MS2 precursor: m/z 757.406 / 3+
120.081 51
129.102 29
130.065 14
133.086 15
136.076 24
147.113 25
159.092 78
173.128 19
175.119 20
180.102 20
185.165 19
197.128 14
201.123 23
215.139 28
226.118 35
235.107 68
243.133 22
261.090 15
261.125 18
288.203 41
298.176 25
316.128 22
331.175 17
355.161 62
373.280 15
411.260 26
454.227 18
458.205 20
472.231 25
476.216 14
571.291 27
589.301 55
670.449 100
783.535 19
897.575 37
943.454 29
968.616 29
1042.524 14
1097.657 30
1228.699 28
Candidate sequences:
#1 LM[Oxidation]QSLPQEVMEANLPSILLK | near certain, 99%
Modifications: oxidation on M2; Formula: C100H172N24O31S2; Theoretical neutral mass: 2269.2062 Da; Cleavages seen: 12 of 19; Protein match: Small subunit processome component 20 homolog (UTP20, O75691); Taxon: Homo sapiens; Order not shown by the fragments: L1-M2, Q3-S4, P6-E8, P15-I17
Identified fragments: [(129.102, "y1-H2O"), (147.113, "y1"), (197.128, "b2-CH4SO"), (261.125, "b2"), (298.176, "internal-SLP"), (355.161, "internal-PQE"), (373.280, "y3"), (411.260, "internal-LPSI"), (454.227, "internal-PQEV"), (458.205, "b4-H2O"), (476.216, "b4"), (571.291, "b5-H2O"), (589.301, "b5"), (670.449, "y6"), (783.535, "y7"), (897.575, "y8"), (943.454, "b8"), (968.616, "y9"), (1042.524, "b9"), (1097.657, "y10"), (1228.699, "y11")]

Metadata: The biological material was derived from Homo sapiens. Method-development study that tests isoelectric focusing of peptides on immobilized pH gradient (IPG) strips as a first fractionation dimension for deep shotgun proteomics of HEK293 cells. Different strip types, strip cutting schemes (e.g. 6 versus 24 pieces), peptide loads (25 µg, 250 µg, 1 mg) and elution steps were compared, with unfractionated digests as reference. Conditions of this sample: run type: fraction series; strain: HEK293; material: cells; dose: 250 µg peptide; fraction: 03. enzyme=trypsin. The data were collected using HCD fragmentation.